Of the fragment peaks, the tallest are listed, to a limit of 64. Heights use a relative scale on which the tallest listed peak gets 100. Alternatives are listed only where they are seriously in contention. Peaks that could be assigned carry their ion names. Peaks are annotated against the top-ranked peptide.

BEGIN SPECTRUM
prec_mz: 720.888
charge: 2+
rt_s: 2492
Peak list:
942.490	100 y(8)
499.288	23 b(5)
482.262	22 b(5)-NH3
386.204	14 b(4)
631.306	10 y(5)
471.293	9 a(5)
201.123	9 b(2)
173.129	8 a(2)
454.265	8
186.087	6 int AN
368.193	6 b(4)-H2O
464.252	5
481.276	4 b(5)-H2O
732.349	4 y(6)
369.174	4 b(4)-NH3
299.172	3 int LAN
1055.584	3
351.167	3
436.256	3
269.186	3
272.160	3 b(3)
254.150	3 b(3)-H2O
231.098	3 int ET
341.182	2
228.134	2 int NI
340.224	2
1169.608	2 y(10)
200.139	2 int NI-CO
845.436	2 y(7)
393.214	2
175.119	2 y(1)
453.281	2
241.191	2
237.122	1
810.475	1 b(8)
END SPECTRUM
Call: SLANIPLTPETQ[Deamidated]R [secure, 99%]
Elemental formula: C62H105N17O22
Backbone bonds with an ion: 8 of 12
Protein: Transcription factor AP-4 (TFAP4, Q01664)
Species: Homo sapiens
Measured neutral mass: 1439.761 Da
Order not shown by the fragments: S1-L2, P9-Q12

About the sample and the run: Source species: Homo sapiens. Fragmentation technique: HCD.